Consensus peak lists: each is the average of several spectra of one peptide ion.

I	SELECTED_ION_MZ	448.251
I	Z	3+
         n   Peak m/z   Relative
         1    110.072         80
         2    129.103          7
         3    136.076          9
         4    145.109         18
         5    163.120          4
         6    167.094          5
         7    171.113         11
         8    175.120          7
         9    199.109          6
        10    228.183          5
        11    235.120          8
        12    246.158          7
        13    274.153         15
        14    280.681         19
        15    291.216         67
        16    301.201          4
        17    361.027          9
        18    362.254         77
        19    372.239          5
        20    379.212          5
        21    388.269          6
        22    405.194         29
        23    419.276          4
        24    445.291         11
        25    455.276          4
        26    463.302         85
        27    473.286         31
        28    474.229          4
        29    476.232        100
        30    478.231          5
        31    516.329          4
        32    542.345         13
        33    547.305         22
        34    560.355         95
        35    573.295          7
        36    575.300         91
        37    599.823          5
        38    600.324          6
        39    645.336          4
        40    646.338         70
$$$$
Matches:
- (+144.10)-EMAVAHPTAK(+144.10) (secure)
Matched intensity: 86% | Cleavages seen: 9 of 9
Fragment annotation: imm. H at 110.072 | intact tag at 145.109 | int. AV at 171.113 | int. PT at 199.109 | int. HP at 235.120 | a1 at 246.158 | b1 at 274.153 | y4 2+ at 280.681 | y1 at 291.216 | y2 at 362.254 | int. AVAH at 379.212 | b2 at 405.194 | y3-H2O at 445.291 | y3 at 463.302 | b3 at 476.232 | y4-H2O at 542.345 | a4 at 547.305 | y4 at 560.355 | b4 at 575.300 | b5 at 646.338

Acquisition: The sample is from Plasmodium falciparum. Precursor fragmentation: HCD.